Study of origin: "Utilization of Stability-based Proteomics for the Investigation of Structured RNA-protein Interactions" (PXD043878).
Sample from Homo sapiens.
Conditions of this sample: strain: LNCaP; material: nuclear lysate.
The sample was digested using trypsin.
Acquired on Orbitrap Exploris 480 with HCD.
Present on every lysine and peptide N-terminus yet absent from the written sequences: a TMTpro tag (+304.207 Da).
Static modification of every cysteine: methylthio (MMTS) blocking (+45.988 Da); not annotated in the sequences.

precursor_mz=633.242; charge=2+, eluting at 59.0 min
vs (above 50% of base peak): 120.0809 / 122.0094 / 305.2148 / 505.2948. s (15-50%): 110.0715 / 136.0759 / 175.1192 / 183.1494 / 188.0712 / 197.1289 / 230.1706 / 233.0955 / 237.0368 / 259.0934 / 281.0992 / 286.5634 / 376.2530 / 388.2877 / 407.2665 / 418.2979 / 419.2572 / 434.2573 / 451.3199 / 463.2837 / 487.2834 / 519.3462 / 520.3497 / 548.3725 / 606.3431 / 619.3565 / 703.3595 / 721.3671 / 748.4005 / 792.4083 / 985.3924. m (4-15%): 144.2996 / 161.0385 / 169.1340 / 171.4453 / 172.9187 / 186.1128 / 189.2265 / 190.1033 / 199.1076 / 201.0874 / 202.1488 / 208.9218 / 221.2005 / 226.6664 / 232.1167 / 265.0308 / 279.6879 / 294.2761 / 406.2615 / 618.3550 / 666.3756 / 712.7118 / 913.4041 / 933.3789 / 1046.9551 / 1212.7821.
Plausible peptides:
1) EAESCDCL (prob. 95%)
Chemical formula: C42[13C]7H81N9[15N]2O19S4 | Theoretical neutral mass: 1264.4769 Da | Share of listed intensity explained: 23% | Backbone bonds with an ion: 4 of 7 | Observed mass: 1264.469 Da | Specificity: one end was not made by the enzyme | Order taken from the database: E3-S4, C5-D6, C7-L8
Peak labels: 281.10 (y2); 305.21 (tag ion); 406.26 (a1); 434.26 (b1); 487.28 (b2-H2O); 505.29 (b2); 606.34 (a3); 703.36 (b4-H2O); 721.37 (b4); 985.39 (b6)